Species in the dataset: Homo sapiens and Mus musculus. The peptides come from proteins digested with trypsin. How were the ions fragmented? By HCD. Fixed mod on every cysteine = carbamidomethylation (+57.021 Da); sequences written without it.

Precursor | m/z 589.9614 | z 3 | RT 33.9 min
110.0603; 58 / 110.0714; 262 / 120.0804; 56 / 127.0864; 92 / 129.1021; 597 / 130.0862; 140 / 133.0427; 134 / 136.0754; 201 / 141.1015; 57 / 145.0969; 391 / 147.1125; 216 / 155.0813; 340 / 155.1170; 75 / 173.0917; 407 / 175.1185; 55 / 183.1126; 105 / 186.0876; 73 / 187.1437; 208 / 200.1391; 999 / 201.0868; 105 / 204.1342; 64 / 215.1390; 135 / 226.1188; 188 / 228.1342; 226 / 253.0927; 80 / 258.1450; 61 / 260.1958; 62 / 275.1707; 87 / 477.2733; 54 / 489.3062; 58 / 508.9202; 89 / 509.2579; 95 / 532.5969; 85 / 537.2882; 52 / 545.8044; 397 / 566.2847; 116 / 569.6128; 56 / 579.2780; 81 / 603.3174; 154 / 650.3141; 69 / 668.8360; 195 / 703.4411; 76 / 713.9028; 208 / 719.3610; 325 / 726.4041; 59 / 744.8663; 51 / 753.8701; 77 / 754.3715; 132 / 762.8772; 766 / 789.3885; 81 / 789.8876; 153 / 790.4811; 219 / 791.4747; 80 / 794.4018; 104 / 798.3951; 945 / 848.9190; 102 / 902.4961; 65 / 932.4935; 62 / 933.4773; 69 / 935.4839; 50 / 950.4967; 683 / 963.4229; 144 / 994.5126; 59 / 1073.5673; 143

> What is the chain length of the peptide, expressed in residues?
16 residues in total.

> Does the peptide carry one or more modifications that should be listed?
None.

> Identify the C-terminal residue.
Arginine, symbol R.

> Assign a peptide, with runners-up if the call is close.
1. ATASTMDHARHGFLPR | 0.99

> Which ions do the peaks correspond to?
{"y1": 175.1185, "y6": 726.4041, "y8++": 477.2733, "y9++": 545.8044, "y10++": 603.3174, "y11++": 668.8360, "y12++": 719.3610, "y13++": 762.8772, "y13+++": 508.9202, "y14++": 798.3951, "y14+++": 532.5969, "y15++": 848.9190, "y15+++": 566.2847, "b2": 173.0917, "y9-NH3": 1073.5673, "y9-NH3++": 537.2882, "y13-H2O++": 753.8701, "y14-H2O++": 789.3885, "y14-NH3++": 789.8876, "b2-H2O": 155.0813, "b3-H2O": 226.1188, "a2": 145.0969, "int. DH": 253.0927, "imm. H": 110.0714, "imm. F": 120.0804, "y13+++ M+1": 509.2579, "y13-H2O++ M+1": 754.3715}